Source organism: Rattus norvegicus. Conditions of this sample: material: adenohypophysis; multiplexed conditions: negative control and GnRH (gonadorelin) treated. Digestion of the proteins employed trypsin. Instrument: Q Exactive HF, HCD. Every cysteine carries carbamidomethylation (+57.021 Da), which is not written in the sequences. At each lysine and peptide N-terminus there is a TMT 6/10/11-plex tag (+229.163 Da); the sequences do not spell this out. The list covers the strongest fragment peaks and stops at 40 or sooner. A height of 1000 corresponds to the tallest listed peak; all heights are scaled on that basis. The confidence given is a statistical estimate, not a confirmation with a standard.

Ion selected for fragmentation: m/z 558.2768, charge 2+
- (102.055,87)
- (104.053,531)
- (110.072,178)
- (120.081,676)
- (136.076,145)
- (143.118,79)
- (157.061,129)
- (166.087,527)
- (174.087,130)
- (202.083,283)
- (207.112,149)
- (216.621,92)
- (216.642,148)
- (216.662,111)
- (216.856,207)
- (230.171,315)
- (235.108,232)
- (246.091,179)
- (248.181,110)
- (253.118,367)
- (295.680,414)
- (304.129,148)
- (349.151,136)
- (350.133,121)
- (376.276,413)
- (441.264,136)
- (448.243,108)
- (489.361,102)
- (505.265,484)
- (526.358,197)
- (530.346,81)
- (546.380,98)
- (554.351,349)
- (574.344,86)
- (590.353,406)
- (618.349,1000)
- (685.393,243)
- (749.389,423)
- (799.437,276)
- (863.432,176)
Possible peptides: {"AM[Oxidation]GIMNSF": 0.99}
Chemical formula: C45[13C]4H79N10[15N]O14S2 | Intensity explained: 70% | Bonds covered: 6 of 7 | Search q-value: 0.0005 | Observed mass: 1114.539 Da
Identified fragments: 104.05 M immonium; 120.08 F immonium; 166.09 y1; 174.09 int(NS-CO); 202.08 int(NS); 230.17 intact tag; 235.11 y2-H2O; 246.09 int(MN); 253.12 y2; 349.15 y3-H2O; 350.13 y3-NH3; 441.26 b3-CH4SO; 448.24 b2; 505.27 b3; 554.35 b4-CH4SO; 590.35 a4; 618.35 b4; 685.39 b5-CH4SO; 749.39 b5; 799.44 b6-CH4SO; 863.43 b6